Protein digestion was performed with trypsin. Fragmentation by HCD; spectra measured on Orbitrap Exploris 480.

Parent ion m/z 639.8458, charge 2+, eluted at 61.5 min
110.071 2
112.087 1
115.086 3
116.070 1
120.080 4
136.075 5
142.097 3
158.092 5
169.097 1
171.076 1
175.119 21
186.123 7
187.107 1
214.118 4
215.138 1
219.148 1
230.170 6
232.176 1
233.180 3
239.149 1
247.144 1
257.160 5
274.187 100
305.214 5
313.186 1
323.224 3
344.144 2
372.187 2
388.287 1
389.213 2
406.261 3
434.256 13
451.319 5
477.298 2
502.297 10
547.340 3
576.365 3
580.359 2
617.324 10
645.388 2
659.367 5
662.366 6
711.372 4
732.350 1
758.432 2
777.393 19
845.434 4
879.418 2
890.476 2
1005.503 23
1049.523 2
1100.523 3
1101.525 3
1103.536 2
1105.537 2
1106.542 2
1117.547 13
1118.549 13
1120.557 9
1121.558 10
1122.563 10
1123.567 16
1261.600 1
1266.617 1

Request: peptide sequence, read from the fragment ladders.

With a charge of 2+, the precursor at m/z 639.8458 amounts to 1277.677 Da as a neutral molecule.

y series from the C-terminal end, starting value H2O + H+ (19.018):
y1 175.119: +156.101 = R
y2 274.187: +99.068 = V
y3 389.213: +115.026 = D
y4 502.297: +113.084 = L/I
y5 617.324: +115.027 = D
y6 732.350: +115.026 = D
y7 845.434: +113.084 = L/I
Last y ion to MH+: 433.25 = possibly E, after taking off the terminal +304.21

From the N-terminus, the b series, with one proton (1.007) as its origin:
b1 434.256: +433.249 = possibly E, after taking off the terminal +304.21
b2 547.340: +113.084 = L/I
b3 662.366: +115.026 = D
b4 777.393: +115.027 = D
b5 890.476: +113.083 = L/I
b6 1005.503: +115.027 = D
Delta (MH+ - H2O - last b): 255.17 = a gap that may be R + V (this step gives no order)

What the steps support is <gap 433.249>LDDLDVR; they leave the rest open. Each L may be isoleucine.

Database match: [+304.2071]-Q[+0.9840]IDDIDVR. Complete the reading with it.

[+304.2071]-Q[+0.9840] accounts for the 433.249 gap (calc. 433.250).
The peptide's calculated mass is 1277.679 Da.

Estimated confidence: confident
Annotation:
- immonium R-NH3, 112.087
- y1-NH3, 158.092
- y1, 175.119
- y2-NH3, 257.160
- y2, 274.187
- whole tag, 305.214
- int IDD, 344.144
- y3-NH3, 372.187
- y3, 389.213
- a1, 406.261
- b1, 434.256
- y4, 502.297
- b2, 547.340
- y5, 617.324
- b3, 662.366
- y6, 732.350
- b4, 777.393
- y7, 845.434
- b5, 890.476
- b6, 1005.503